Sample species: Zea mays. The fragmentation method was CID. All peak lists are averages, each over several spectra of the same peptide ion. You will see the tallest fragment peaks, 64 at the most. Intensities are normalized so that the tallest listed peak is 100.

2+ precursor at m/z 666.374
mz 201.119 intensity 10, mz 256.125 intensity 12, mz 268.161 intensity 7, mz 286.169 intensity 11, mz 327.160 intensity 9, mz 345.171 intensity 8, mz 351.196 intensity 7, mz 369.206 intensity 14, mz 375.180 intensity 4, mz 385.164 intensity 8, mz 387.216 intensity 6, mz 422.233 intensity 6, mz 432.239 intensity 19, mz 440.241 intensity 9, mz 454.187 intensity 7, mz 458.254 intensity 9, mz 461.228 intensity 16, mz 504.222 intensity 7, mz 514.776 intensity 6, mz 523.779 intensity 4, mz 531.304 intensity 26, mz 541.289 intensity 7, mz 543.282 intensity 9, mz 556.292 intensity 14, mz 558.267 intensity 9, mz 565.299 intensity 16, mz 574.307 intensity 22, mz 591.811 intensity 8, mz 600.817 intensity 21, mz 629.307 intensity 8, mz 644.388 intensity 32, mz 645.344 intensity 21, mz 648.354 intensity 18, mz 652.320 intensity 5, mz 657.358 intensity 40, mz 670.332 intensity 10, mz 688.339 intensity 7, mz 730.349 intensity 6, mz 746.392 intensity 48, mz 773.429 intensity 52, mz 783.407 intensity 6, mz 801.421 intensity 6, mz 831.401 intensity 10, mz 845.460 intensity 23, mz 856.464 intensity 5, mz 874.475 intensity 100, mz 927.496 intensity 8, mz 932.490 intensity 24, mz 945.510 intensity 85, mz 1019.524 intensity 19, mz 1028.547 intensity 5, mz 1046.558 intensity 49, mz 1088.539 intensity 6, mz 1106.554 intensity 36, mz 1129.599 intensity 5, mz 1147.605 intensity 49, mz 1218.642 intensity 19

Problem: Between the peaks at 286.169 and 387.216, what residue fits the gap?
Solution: The separation is 101.047, consistent with threonine (T) at residue mass 101.048.

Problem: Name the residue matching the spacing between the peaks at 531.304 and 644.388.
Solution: The match is leucine or isoleucine (L/I): gap 113.084, residue mass 113.084.

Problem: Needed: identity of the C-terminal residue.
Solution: It is lysine (K).

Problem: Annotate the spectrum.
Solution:
432.239: y(4)+
531.304: y(5)+ +V
644.388: y(6)+ +I
773.429: y(7)+ +E
874.475: y(8)+ +T
945.510: y(9)+ +A
1046.558: y(10)+ +T
523.779: y(10)++
1147.605: y(11)+ +T
574.307: y(11)++
1218.642: y(12)+ +A
286.169: b(3)+ +IAT
387.216: b(4)+ +T
458.254: b(5)+ +A
688.339: b(7)+ +TE
801.421: b(8)+ +I
201.119: y(2)-NH3+
856.464: y(8)-H2O+
927.496: y(9)-H2O+
1028.547: y(10)-H2O+
514.776: y(10)-H2O++
1129.599: y(11)-H2O+
565.299: y(11)-H2O++
600.817: y(12)-H2O++
268.161: b(3)-H2O+
369.206: b(4)-H2O+
440.241: b(5)-H2O+
541.289: b(6)-H2O+
670.332: b(7)-H2O+
783.407: b(8)-H2O+
657.358: precursor-H2O++
345.171: internal ATTA
375.180: internal TTAT

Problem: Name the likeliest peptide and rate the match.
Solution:
1. IATTATEIVDVAK (0.99)